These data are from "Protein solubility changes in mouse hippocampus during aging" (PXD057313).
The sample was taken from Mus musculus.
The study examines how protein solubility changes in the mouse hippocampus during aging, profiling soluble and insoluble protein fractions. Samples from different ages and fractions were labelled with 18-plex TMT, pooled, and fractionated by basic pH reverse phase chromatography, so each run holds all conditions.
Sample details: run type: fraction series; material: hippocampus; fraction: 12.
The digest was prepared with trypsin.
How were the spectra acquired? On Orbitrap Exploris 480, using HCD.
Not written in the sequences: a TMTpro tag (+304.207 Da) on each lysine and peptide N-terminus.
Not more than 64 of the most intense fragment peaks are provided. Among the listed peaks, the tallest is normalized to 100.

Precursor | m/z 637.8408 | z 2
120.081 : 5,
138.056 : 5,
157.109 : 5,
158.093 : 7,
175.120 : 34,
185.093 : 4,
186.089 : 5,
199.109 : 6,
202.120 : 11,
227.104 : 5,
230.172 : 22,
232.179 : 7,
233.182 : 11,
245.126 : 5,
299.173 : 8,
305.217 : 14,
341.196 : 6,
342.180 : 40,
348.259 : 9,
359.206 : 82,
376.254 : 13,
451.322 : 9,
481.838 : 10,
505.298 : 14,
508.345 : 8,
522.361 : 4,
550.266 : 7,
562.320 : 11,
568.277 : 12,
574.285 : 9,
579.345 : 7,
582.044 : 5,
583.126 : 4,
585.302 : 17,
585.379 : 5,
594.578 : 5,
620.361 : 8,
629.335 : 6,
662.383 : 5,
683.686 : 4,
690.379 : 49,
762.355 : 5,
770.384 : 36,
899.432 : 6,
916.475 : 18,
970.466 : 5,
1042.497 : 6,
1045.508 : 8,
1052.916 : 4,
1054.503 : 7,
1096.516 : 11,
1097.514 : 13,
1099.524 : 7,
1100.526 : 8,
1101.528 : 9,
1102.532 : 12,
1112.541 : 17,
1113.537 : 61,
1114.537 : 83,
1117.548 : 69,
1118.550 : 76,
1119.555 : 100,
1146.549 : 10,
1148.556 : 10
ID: AEGQPEPSR
Certainty: 99%
Modified residues: only the fixed ones; Elemental formula: C47[13C]7H88N14[15N]2O19; Backbone bonds with an ion: 6 of 8; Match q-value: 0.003; Neutral mass: 1273.667 Da; Order taken from the database: P5-E6, P7-S8
Explained peaks:
359.206: y3
690.379: b4
342.180: y3-NH3
770.384: y7
175.120: y1
916.475: b6
585.302: y5
305.217: tag ion
505.298: b2
376.254: b1
568.277: y5-NH3
562.320: b3
348.259: a1
158.093: y1-NH3
899.432: y8
341.196: y3-H2O
245.126: y2-NH3
157.109: y1-H2O
662.383: a4